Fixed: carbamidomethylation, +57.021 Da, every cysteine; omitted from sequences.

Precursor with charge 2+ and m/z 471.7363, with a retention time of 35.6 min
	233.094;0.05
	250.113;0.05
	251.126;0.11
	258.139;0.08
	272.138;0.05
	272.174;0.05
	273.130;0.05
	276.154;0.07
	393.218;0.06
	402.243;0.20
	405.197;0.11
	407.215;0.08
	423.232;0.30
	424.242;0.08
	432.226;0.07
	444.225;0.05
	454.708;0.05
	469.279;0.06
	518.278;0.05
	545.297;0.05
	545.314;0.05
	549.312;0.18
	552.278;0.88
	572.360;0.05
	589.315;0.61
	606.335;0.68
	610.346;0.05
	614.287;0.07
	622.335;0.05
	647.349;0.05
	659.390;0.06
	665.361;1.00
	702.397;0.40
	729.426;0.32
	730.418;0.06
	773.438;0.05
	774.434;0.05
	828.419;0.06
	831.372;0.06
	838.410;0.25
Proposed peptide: NYIEFTR
Confidence: 98%
Molecular formula: C43H63N11O13
Calculated monoisotopic mass: 941.4607 Da
Error: -2.8 ppm
Explained intensity: 34%
Bonds covered: 4 of 6
Observed mass: 941.458 Da
Peak labels:
423.232  y3
552.278  y4
647.349  y5-H2O
665.361  y5
828.419  y6

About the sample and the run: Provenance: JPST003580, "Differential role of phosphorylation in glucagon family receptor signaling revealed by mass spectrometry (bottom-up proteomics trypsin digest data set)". The specimen is from Homo sapiens. Sample details: strain: FreeStyle 293-F; material: cells; treatment: glucagon (1-29); dose: 1 µM; time: 10 min. The sample was digested using trypsin.